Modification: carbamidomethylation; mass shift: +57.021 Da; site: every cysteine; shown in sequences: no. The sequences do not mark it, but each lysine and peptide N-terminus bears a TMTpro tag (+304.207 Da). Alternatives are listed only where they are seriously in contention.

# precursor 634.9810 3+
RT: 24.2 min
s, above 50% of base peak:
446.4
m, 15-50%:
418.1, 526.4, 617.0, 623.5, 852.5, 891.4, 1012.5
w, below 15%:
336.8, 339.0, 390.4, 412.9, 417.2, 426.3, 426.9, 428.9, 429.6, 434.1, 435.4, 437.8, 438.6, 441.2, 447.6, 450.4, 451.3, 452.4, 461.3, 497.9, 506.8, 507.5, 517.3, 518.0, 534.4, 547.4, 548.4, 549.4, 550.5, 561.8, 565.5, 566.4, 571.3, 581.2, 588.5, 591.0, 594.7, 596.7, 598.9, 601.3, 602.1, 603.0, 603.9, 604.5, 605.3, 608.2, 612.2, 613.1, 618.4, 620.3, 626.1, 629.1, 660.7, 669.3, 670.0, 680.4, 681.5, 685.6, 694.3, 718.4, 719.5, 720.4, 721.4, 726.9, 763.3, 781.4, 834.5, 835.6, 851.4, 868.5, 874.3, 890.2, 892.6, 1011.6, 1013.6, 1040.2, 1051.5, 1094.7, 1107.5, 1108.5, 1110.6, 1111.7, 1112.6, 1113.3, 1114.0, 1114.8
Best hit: GATCSACPNNDK
Match confidence: very strong
Competing matches: none found
Modified residues: only the fixed ones
Molecular formula: C64[13C]14H129N19[15N]4O27S2
Precursor mass error: -0.5 ppm
Explained intensity: 55%
Bond coverage: 8 of 11
Order not fixed by the main ion series: G1-T3, P8-N9
Identified fragments: 426.9 = b(6)++, 446.4 = y(5)++, 451.3 = y(1), 452.4 = y(1) isotope, 506.8 = b(7)++, 526.4 = y(6)++, 534.4 = b(3), 549.4 = y(2)-NH3, 550.5 = y(2)-NH3 isotope, 561.8 = y(7)++, 566.4 = y(2), 605.3 = y(8)++, 629.1 = parent-H2O+++, 669.3 = b(10)++, 680.4 = y(3), 681.5 = y(3) isotope, 694.3 = b(4), 781.4 = b(5), 852.5 = b(6), 891.4 = y(5), 892.6 = y(5) isotope, 1012.5 = b(7), 1013.6 = b(7) isotope, 1051.5 = y(6)

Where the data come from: Taxonomy: Homo sapiens. The enzyme used for digestion was trypsin. Instrument and fragmentation method: Orbitrap Fusion Lumos, CID. Expect fragment mass errors of up to 0.5 m/z.